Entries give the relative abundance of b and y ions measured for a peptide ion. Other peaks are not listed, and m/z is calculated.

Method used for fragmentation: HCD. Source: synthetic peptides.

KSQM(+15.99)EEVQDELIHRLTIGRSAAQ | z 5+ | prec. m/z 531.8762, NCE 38
<peaks>
[147.076,27] = y1
[172.600,3] = b3²⁺
[216.134,9] = b2
[218.114,6] = y2
[246.118,5] = b4²⁺
[310.639,4] = b5²⁺
[344.193,28] = b3
[491.228,13] = b4
[536.815,26] = y10²⁺
[589.305,14] = y6
[605.344,100] = y11²⁺
[620.271,29] = b5
[636.353,3] = y17³⁺
[661.886,68] = y12²⁺
[679.368,3] = y18³⁺
[702.389,13] = y7
[718.428,46] = y13²⁺
[749.313,28] = b6
[782.950,44] = y14²⁺
[803.437,13] = y8
[840.463,66] = y15²⁺
[848.382,4] = b7
[904.492,21] = y16²⁺
[916.521,12] = y9
</peaks>

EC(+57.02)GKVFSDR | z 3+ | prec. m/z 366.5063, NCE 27
<peaks>
[175.119,40] = y1
[189.093,1] = y3²⁺
[262.627,7] = y4²⁺
[290.081,1] = b2
[290.146,12] = y2
[376.208,5] = y6²⁺
[377.178,100] = y3
[404.719,21] = y7²⁺
[484.735,16] = y8²⁺
[524.246,77] = y4
[623.315,43] = y5
</peaks>

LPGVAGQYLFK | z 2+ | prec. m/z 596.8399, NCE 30
<peaks>
[147.113,5] = y1
[211.144,6] = b2
[268.166,5] = b3
[294.181,8] = y2
[367.234,4] = b4
[407.265,3] = y3
[438.271,2] = b5
[540.298,100] = y10²⁺
[570.329,3] = y4
[698.387,1] = y5
[755.409,15] = y6
[786.414,5] = b8
[826.446,32] = y7
[899.499,2] = b9
[925.514,6] = y8
[982.536,30] = y9
[1079.588,7] = y10
</peaks>

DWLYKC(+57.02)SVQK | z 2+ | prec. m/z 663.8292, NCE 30
<peaks>
[147.113,18] = y1
[275.171,10] = y2
[302.114,100] = b2
[374.240,3] = y3
[375.202,4] = y6²⁺
[415.198,33] = b3
[456.734,12] = y7²⁺
[461.272,7] = y4
[513.276,38] = y8²⁺
[578.261,4] = b4
[606.316,34] = y9²⁺
[621.302,28] = y5
[749.397,41] = y6
[866.387,4] = b6
[912.461,77] = y7
[953.419,5] = b7
[1025.545,38] = y8
[1052.487,7] = b8
[1180.546,4] = b9
</peaks>

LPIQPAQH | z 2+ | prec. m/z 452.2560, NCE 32
<peaks>
[156.077,47] = y1
[211.144,45] = b2
[284.135,9] = y2
[324.228,5] = b3
[347.188,1] = y6²⁺
[355.172,9] = y3
[395.714,51] = y7²⁺
[452.225,100] = y4
[580.284,12] = y5
[620.377,2] = b6
[693.368,18] = y6
[748.435,2] = b7
[790.421,10] = y7
</peaks>

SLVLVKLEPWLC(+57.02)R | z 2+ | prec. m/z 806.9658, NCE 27
<peaks>
[175.119,15] = y1
[201.123,31] = b2
[300.192,90] = b3
[335.150,6] = y2
[413.276,79] = b4
[448.234,6] = y3
[512.344,39] = b5
[551.297,14] = y8²⁺
[600.832,19] = y9²⁺
[634.313,3] = y4
[640.439,4] = b6
[657.374,31] = y10²⁺
[706.908,23] = y11²⁺
[731.366,87] = y5
[860.408,61] = y6
[882.566,34] = b8
[973.492,100] = y7
[1101.587,91] = y8
[1200.656,45] = y9
[1313.740,17] = y10
[1412.808,3] = y11
</peaks>

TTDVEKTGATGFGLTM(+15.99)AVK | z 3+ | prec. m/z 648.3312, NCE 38
<peaks>
[147.113,50] = y1
[203.103,84] = b2
[246.181,29] = y2
[317.218,36] = y3
[318.130,56] = b3
[417.198,14] = b4
[441.741,7] = y8²⁺
[464.254,26] = y4
[546.241,10] = b5
[565.301,66] = y5
[635.329,3] = y13²⁺
[674.336,7] = b6
[678.385,23] = y6
[699.376,13] = y14²⁺
[735.407,100] = y7
[740.370,4] = b15²⁺
[763.898,3] = y15²⁺
[775.383,10] = b7
[832.405,10] = b8
[882.475,16] = y8
[903.442,7] = b9
[921.469,3] = y18²⁺
[939.497,29] = y9
[1040.544,14] = y10
[1061.511,7] = b11
[1168.603,17] = y12
[1269.651,13] = y13
</peaks>

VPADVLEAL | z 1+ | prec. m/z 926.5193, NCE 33
<peaks>
[132.102,3] = y1
[197.128,7] = b2
[203.139,3] = y2
[268.166,4] = b3
[383.193,100] = b4
[482.261,42] = b5
[595.345,17] = b6
[724.388,26] = b7
[795.425,11] = b8
[827.451,6] = y8
</peaks>

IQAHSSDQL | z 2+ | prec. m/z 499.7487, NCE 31
<peaks>
[132.102,63] = y1
[242.150,57] = b2
[260.160,7] = y2
[313.187,6] = b3
[370.172,29] = b7²⁺
[379.177,12] = y7²⁺
[434.201,5] = b8²⁺
[450.246,28] = b4
[537.278,15] = b5
[549.251,5] = y5
[624.310,16] = b6
[686.310,7] = y6
[739.337,100] = b7
[757.348,33] = y7
[867.396,62] = b8
[885.406,14] = y8
</peaks>

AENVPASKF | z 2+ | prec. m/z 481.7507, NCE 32
<peaks>
[166.086,3] = y1
[201.087,32] = b2
[275.155,4] = y5²⁺
[294.181,11] = y2
[315.130,47] = b3
[381.213,14] = y3
[414.198,6] = b4
[452.250,6] = y4
[549.303,100] = y5
[648.372,7] = y6
[762.414,14] = y7
[891.457,1] = y8
</peaks>

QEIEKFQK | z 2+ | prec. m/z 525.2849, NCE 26
<peaks>
[147.113,40] = y1
[258.108,49] = b2
[275.171,14] = y2
[340.192,2] = y5²⁺
[371.193,14] = b3
[396.734,29] = y6²⁺
[422.240,36] = y3
[452.232,24] = b7²⁺
[461.256,10] = y7²⁺
[500.235,6] = b4
[550.335,47] = y4
[679.377,61] = y5
[792.461,100] = y6
[903.457,17] = b7
[921.504,18] = y7
</peaks>

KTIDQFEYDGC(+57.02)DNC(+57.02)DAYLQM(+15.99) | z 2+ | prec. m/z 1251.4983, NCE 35
<peaks>
[166.053,56] = y1
[230.150,4] = b2
[294.112,100] = y2
[343.234,8] = b3
[407.196,59] = y3
[458.261,18] = b4
[570.259,19] = y4
[586.320,12] = b5
[641.296,4] = y5
[733.388,23] = b6
[793.825,3] = b13²⁺
[862.430,33] = b7
[873.840,5] = b14²⁺
[931.354,4] = b15²⁺
[966.872,3] = b16²⁺
[1025.494,21] = b8
[1140.521,26] = b9
</peaks>